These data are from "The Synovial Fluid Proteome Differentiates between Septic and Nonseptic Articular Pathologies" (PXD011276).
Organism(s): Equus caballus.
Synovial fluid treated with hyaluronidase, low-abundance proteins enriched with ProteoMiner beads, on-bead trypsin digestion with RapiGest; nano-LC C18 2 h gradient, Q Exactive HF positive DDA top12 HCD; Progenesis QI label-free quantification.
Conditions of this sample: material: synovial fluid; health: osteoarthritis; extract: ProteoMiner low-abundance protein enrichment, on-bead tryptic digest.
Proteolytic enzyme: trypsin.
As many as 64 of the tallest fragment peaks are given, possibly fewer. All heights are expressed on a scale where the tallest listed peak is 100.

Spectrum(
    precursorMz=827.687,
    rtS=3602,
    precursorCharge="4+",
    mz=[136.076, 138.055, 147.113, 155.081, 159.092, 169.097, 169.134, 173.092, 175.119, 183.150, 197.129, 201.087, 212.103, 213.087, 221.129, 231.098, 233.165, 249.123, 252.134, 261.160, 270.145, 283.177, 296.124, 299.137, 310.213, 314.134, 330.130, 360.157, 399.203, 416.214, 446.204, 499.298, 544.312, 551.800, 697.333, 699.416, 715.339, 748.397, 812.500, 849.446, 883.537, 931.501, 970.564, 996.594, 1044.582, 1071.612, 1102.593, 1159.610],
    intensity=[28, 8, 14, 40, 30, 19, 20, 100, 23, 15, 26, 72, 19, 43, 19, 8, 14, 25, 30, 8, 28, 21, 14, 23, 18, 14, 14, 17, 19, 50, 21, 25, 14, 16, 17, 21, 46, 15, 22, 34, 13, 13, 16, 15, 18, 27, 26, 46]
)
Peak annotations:
147.113 y1
416.214 y4
544.312 y5
748.397 y7
849.446 y8
1102.593 y11
551.800 y11^2
1159.610 y12
201.087 b2
330.130 b3
173.092 a2
212.103 GPG internal
283.177 KPG internal
310.213 LPV internal
Top candidate: AEETFLPVILGHEGAGIVESVGPGVTGFKPGDK - high, 90%
Modified residues: none; Chemical formula: C150H235N37O47; Calculated monoisotopic mass: 3306.7136 Da; Explained intensity: 39%; Cleavages seen: 9 of 32; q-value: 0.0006; Neutral mass: 3306.719 Da; Residues the ladder does not order: A1-E2, T4-V21, P23-V25, G27-F28, P30-D32